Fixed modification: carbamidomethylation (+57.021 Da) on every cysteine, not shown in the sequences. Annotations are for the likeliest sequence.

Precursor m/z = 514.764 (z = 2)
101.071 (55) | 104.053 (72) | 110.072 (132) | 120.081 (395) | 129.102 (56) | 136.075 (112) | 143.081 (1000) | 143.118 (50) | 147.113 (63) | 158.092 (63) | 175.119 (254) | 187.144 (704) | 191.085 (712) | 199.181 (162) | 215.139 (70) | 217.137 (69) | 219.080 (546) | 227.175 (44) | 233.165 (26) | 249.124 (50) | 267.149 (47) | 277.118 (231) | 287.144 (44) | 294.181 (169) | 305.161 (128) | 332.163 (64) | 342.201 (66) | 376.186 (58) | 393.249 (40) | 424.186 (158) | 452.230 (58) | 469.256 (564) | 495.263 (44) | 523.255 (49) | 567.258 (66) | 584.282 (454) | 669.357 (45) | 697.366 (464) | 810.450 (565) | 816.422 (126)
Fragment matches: a2 = 191.09, y6 = 810.45, y3 = 469.26, b2 = 219.08, y5 = 697.37, y4 = 584.28, immonium F = 120.08, y1 = 175.12, internal LI-CO = 199.18, y2-NH3 = 305.16, immonium M = 104.05, y4-NH3 = 567.26, internal LID = 342.20, b3 = 332.16, y1-NH3 = 158.09, internal IDF = 376.19, y3-NH3 = 452.23, internal IDFF = 523.26, internal LI = 227.18
Best candidate: SMLIDFFR
Assignment confidence: confident, 99%
Other possibilities: none found
Modified residues: none
Calculated mass: 1027.5161 Da
Explained intensity: 59%
Backbone bonds with an ion: 5 of 7
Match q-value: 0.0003
Protein's organism: Neurospora crassa
Neutral mass: 1027.513 Da
Residues the ladder does not order: S1-M2

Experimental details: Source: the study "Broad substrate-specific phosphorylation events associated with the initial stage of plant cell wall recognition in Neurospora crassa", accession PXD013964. Organism: Neurospora crassa. Experimental condition: strain: FGSC 2489; genotype: wild type; medium: Vogel's salts, pre-grown on 2% sucrose; treatment: glucomannodextrins; dose: 2 mM; time: 2 minute. Protease: trypsin. Instrument: Q Exactive.